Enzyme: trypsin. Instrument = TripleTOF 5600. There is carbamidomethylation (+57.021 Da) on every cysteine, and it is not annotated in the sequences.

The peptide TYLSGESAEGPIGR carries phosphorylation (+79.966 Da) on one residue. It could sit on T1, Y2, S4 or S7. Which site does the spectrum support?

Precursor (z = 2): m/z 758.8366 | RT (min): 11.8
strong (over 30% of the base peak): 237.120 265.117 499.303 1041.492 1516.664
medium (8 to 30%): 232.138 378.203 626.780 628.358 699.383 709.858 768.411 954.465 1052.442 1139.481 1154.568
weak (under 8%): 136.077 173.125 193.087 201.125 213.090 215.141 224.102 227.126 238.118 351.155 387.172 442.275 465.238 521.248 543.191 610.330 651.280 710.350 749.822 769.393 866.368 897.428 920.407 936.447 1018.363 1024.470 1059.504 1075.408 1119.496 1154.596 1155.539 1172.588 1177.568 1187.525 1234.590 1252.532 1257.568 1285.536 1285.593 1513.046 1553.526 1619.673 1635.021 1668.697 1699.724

Supporting ion data: b4 at 465.238, y8 at 866.368 and y10 at 1052.442. Fit: S7, not S4. b2 at 265.117, b3 at 378.203 and y11 at 1139.481: consistent with S7, not with Y2. The observation of b2 at 265.117, b3 at 378.203 and y11 at 1139.481 is consistent with S7 and inconsistent with T1. The modification is placed on S7, which gives TYLSGES(ph)AEGPIGR.

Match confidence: secure, 99%
Ions assigned: 136.077 imm Y, 201.125 internal-LS, 232.138 y2, 237.120 a2, 265.117 b2, 378.203 b3, 442.275 y4, 465.238 b4, 499.303 y5, 521.248 y11-H3PO4²⁺, 610.330 y6-H2O, 626.780 y12²⁺, 699.383 y7, 709.858 parent-H3PO4²⁺, 749.822 parent-H2O²⁺, 768.411 y8-H3PO4, 866.368 y8, 897.428 y9-H3PO4, 920.407 b9-H3PO4, 954.465 y10-H3PO4, 1018.363 b9, 1041.492 y11-H3PO4, 1052.442 y10, 1075.408 b10, 1139.481 y11, 1154.568 y12-H3PO4, 1285.536 b12, 1516.664 parent